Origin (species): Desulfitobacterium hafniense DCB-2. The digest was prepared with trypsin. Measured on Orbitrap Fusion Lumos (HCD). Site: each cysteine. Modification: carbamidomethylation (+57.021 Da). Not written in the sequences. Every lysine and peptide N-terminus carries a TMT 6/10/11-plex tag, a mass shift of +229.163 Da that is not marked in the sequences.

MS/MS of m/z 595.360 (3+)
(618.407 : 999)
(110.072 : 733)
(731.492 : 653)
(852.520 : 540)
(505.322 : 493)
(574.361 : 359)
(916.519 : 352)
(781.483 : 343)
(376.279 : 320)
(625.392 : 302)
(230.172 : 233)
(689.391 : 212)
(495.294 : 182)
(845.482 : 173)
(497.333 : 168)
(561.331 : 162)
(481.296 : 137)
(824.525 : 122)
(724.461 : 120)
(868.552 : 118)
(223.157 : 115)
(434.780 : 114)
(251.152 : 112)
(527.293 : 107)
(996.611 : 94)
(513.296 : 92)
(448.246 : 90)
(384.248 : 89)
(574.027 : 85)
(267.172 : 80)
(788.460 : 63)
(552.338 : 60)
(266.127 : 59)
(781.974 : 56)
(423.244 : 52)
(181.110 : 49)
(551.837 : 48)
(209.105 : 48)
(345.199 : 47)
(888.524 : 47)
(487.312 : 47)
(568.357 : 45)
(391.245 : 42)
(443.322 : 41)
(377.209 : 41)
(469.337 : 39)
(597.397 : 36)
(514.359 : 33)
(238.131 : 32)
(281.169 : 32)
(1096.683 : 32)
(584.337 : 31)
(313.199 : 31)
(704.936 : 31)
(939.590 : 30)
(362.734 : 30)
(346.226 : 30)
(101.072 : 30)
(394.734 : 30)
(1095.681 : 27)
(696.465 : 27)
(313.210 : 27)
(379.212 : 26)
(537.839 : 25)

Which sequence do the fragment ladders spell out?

The precursor has m/z 595.360 and charge 3+, which gives a neutral mass of 1783.058 Da.

y-ion ladder, read starting at the C-terminus, from H2O plus a proton (19.018):
y1 376.279: +357.261 = K(+229.16)
y2 505.322: +129.043 = E
y3 618.407: +113.085 = L/I
y4 731.492: +113.085 = L/I
y5 868.552: +137.060 = H
y6 939.590: +71.038 = A
y7 996.611: +57.021 = G
y8 1095.681: +99.070 = V
From the final y ion to the full peptide (MH+): 688.38 = a stretch that the mass alone does not identify

For the b series, read from the N-terminus and start from a proton (1.007):
b1 377.209: +376.202 = M(+15.99) with the terminal +229.16
b2 448.246: +71.037 = A
b3 561.331: +113.085 = L/I
b4 689.391: +128.060 = Q
b5 788.460: +99.069 = V
b6 845.482: +57.022 = G
b7 916.519: +71.037 = A

The peptide M[Oxidation]AIQVGAHLLEK is the match, with a theoretical mass of 1783.043 Da. These steps cannot tell L from I.

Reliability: very strong
Peak assignments: 618.407 (y3), 110.072 (immonium H), 731.492 (y4), 852.520 (b7-64), 505.322 (y2), 916.519 (b7), 781.483 (b6-64), 376.279 (y1), 625.392 (b4-64), 230.172 (cleaved tag), 689.391 (b4), 845.482 (b6), 497.333 (b3-64), 561.331 (b3), 724.461 (b5-64), 868.552 (y5), 223.157 (int(HL-28)), 434.780 (y5^2+), 251.152 (int(HL)), 527.293 (b8^2+), 996.611 (y7), 448.246 (b2), 384.248 (b2-64), 574.027 (precursor-64^3+), 788.460 (b5), 266.127 (int(GAH)), 181.110 (int(AH-28)), 209.105 (int(AH)), 888.524 (a7), 487.312 (y2-18), 377.209 (b1), 1096.683 (y8 13C), 939.590 (y6), 101.072 (immonium Q), 1095.681 (y8), 379.212 (int(GAHL))